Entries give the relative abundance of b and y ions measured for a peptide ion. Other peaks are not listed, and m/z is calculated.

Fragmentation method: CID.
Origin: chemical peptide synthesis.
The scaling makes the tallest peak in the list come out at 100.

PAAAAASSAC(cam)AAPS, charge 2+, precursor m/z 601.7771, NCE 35
203.10	33	y2
274.14	4	y3
311.17	1	b4
382.21	2	b5
453.25	7	b6
505.21	7	y5
540.28	11	b7
576.24	2	y6
627.31	1	b8
663.28	4	y7
698.35	4	b9
750.31	4	y8
821.35	2	y9
858.38	2	b10
892.38	1	y10
929.41	8	b11
963.42	1	y11
1000.45	100	b12

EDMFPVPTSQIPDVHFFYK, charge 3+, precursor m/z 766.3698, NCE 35
376.12	2	b3
523.19	3	b4
526.76	3	y8 2+
690.85	1	y11 2+
719.31	1	b6
741.37	1	y5
789.90	28	y13 2+
839.44	2	y14 2+
887.96	100	y15 2+
961.50	11	y16 2+
1027.02	2	y17 2+
1052.52	3	y8

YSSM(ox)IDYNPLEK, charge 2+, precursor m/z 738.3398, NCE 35
251.10	3	b2
276.16	4	y2
389.24	1	y3
485.17	9	b4
486.29	43	y4
569.78	17	y9 2+
598.25	16	b5
600.34	35	y5
613.29	44	y10 2+
656.81	5	y11 2+
713.28	16	b6
763.40	36	y6
876.34	10	b7
878.43	100	y7
990.39	13	b8
991.51	59	y8
1138.54	9	y9
1200.52	4	b10
1225.58	11	y10
1312.61	4	y11
1329.57	6	b11

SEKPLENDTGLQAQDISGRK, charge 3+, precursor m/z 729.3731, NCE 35
447.27	2	y4
555.31	1	b5
560.35	4	y5
637.35	8	y12 2+
675.38	4	y6
684.36	2	b6
694.86	1	y13 2+
751.88	4	y14 2+
803.44	3	y7
813.88	2	b15 2+
816.40	4	y15 2+
872.94	3	y16 2+
874.47	5	y8
913.43	6	b8
921.47	100	y17 2+
985.52	6	y18 2+
1002.53	2	y9
1020.50	1	b19 2+
1184.58	1	b11
1273.69	1	y12

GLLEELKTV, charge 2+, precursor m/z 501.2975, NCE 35
171.11	7	b2
219.13	71	y2
284.20	18	b3
347.23	38	y3
392.23	4	b7 2+
413.24	16	b4
416.24	70	y7 2+
442.76	20	b8 2+
460.31	21	y4
542.28	15	b5
589.36	34	y5
655.37	73	b6
718.40	48	y6
783.46	100	b7
831.48	23	y7
884.51	71	b8

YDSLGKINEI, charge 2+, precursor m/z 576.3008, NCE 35
261.14	7	y2
279.10	27	b2
332.67	2	b6 2+
366.13	11	b3
375.19	5	y3
389.21	5	b7 2+
437.26	7	y8 2+
446.23	7	b8 2+
479.21	10	b4
488.27	12	y4
494.77	5	y9 2+
510.75	100	b9 2+
536.24	5	b5
616.37	6	y5
664.33	7	b6
673.39	37	y6
777.41	8	b7
786.47	8	y7
873.50	38	y8
891.46	33	b8
988.53	2	y9
1020.50	18	b9

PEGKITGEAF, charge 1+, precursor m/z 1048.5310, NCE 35
412.22	16	b4
524.24	2	y5
525.30	18	b5
626.35	12	b6
637.32	3	y6
683.37	6	b7
765.41	4	y7
812.41	72	b8
822.44	35	y8
883.45	100	b9
951.48	2	y9

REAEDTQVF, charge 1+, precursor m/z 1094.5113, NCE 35
357.19	2	b3
486.23	14	b4
601.26	100	b5
702.31	3	b6
830.36	11	b7
929.43	18	b8

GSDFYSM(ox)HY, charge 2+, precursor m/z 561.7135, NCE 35
182.08	1	y1
260.09	6	b3
319.14	4	y2
407.16	10	b4
432.17	2	y6 2+
466.18	5	y3
471.18	5	b8 2+
489.69	18	y7 2+
533.20	3	y8 2+
553.21	100	y4
570.22	7	b5
657.25	2	b6
716.27	45	y5
863.34	14	y6
941.35	2	b8
978.37	6	y7

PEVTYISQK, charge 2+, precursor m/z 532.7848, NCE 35
227.10	44	b2
275.17	1	y2
326.17	21	b3
362.20	19	y3
419.74	2	y7 2+
427.22	6	b4
475.29	15	y4
590.28	7	b5
638.35	21	y5
703.37	11	b6
739.40	63	y6
790.40	2	b7
838.47	100	y7
918.46	3	b8
967.51	18	y8

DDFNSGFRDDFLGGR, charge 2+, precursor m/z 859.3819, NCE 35
289.16	1	y3
402.25	1	y4
468.24	1	y8 2+
527.71	2	b9 2+
549.31	29	y5
570.28	2	y10 2+
613.80	3	y11 2+
664.34	13	y6
670.82	2	y12 2+
715.30	2	b12 2+
744.35	100	y13 2+
779.37	3	y7
801.87	59	y14 2+
939.40	7	b8
1054.42	13	b9
1082.54	3	y9
1169.45	26	b10
1316.52	3	b11
1429.60	3	b12
1543.64	2	b14